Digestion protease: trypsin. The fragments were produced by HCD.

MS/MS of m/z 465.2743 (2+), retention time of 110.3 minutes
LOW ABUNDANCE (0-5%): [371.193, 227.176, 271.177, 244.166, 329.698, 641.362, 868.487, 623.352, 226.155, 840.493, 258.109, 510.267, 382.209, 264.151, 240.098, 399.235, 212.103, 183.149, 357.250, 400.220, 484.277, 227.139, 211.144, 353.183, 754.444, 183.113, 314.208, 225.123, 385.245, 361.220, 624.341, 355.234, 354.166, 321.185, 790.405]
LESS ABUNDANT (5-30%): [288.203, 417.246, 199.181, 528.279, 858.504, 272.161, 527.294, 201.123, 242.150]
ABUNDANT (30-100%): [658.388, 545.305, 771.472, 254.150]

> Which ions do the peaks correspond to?
y5 = 658.388; y4 = 545.305; y6 = 771.472; b3-H2O = 254.150; y2 = 288.203; y3 = 417.246; internal LL-CO = 199.181; y4-NH3 = 528.279; y7 = 858.504; b3 = 272.161; y4-H2O = 527.294; internal SL = 201.123; internal LQ = 242.150; internal LQE = 371.193; internal LL = 227.176; y2-NH3 = 271.177; a3 = 244.166; y5++ = 329.698; y5-NH3 = 641.362; y7-H2O = 840.493; internal QE = 258.109; y4-H2O++ = 264.151; internal QE-H2O = 240.098; y3-H2O = 399.235; a4 = 357.250; y3-NH3 = 400.220; internal LLQE = 484.277; internal LQE-H2O = 353.183; y6-NH3 = 754.444; internal SL-H2O = 183.113; internal SLL = 314.208; b4 = 385.245; b6-H2O = 624.341; internal LLQ = 355.234; y5-NH3++ = 321.185

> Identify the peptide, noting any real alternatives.
ASLLQELR
Estimated confidence: very high

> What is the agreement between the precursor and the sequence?
The calculated value is m/z 465.2744, and the resulting error is -0.1 ppm.

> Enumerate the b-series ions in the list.
b3 and b4.

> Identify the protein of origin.
Orotidine-5'-phosphate decarboxylase (pyrF, Q8KG39), residues 192 to 199.